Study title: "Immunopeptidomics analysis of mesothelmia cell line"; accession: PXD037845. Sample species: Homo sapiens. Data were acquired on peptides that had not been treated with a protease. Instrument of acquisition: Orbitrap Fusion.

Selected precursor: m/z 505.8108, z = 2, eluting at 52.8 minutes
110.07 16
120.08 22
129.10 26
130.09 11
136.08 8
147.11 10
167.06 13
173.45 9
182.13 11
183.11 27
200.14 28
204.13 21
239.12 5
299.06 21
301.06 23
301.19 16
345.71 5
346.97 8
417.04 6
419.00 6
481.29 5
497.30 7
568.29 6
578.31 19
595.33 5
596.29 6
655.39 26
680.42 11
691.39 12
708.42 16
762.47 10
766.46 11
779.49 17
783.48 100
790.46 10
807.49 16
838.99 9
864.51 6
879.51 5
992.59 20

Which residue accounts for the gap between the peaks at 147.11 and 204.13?
Delta = 57.02; match: glycine (G) (residue mass 57.02).

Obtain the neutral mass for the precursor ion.
The m/z less the proton mass (1.00728), all multiplied by 2, is 1009.607 Da.

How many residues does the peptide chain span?
Peptide length = 9 residues.

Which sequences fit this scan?
QVPRNLVGK
Assignment confidence: 99%
Alternative assignments: none in contention

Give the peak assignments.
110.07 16 none
120.08 22 none
129.10 26 y(1)-H2O
130.09 11 y(1)-NH3
136.08 8 none
147.11 10 y(1)
167.06 13 none
173.45 9 none
182.13 11 none
183.11 27 none
200.14 28 a(2)
204.13 21 y(2)
239.12 5 none
299.06 21 none
301.06 23 none
301.19 16 none
345.71 5 b(6)-H2O(2+)
346.97 8 none
417.04 6 none
419.00 6 none
481.29 5 b(4)
497.30 7 precursor-NH3(2+)
568.29 6 none
578.31 19 b(5)-NH3
595.33 5 b(5)
596.29 6 none
655.39 26 none
680.42 11 a(6)
691.39 12 b(6)-NH3
708.42 16 b(6)
762.47 10 none
766.46 11 y(7)-NH3
779.49 17 a(7)
783.48 100 y(7)
790.46 10 b(7)-NH3
807.49 16 b(7)
838.99 9 none
864.51 6 b(8)
879.51 5 none
992.59 20 none

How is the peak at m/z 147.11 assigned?
The signal at m/z 147.11 is annotated y(1): the last residue (K), charge 1+.

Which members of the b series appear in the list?
b4, b5, b6, b7 and b8.

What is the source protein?
RNA-binding protein FXR1 (FXR1, P51114), residues 287 to 295; number of other genes with the same peptide: 2.

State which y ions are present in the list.
y1, y2 and y7.